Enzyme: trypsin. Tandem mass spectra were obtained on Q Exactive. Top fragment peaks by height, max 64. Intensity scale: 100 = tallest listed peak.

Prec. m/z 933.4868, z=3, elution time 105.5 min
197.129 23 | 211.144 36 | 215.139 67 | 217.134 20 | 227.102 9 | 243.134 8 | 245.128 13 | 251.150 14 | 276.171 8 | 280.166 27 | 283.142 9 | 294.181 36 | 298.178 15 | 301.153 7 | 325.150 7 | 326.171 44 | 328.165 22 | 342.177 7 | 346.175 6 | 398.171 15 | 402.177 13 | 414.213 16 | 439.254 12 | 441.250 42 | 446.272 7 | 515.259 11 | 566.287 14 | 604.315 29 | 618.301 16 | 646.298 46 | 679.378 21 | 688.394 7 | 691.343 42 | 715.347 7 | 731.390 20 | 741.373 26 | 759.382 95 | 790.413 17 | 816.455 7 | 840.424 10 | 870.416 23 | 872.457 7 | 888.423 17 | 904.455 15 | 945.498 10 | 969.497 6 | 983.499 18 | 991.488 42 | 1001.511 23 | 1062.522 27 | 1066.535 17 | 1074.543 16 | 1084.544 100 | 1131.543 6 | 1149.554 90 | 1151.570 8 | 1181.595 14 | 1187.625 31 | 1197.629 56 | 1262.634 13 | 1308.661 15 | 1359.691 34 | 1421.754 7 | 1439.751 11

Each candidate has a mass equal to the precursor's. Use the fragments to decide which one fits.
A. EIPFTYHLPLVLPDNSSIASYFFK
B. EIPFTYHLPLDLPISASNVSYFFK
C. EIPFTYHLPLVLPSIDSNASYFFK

The answer is B, EIPFTYHLPLDLPISASNVSYFFK.

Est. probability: 99%
What each peak is:
294.181 → y2
441.250 → y3
604.315 → y4
691.343 → y5
346.175 → y5²⁺
790.413 → y6
904.455 → y7
991.488 → y8
1062.522 → y9
1149.554 → y10
1262.634 → y11
1359.691 → y12
243.134 → b2
888.423 → b7
1001.511 → b8
1439.751 → b12
276.171 → y2-H2O
1131.543 → y10-H2O
870.416 → b7-H2O
983.499 → b8-H2O
1308.661 → b11-H2O
1421.754 → b12-H2O
215.139 → a2
211.144 → int. IP
217.134 → int. PF-CO
245.128 → int. PF
251.150 → int. HL
280.166 → int. PIS-H2O
298.178 → int. PIS
301.153 → int. SNV
326.171 → int. PLD
398.171 → int. SYF
402.177 → int. TYH
414.213 → int. YHL
439.254 → int. LPLD
515.259 → int. TYHL
646.298 → int. PFTYH
759.382 → int. PFTYHL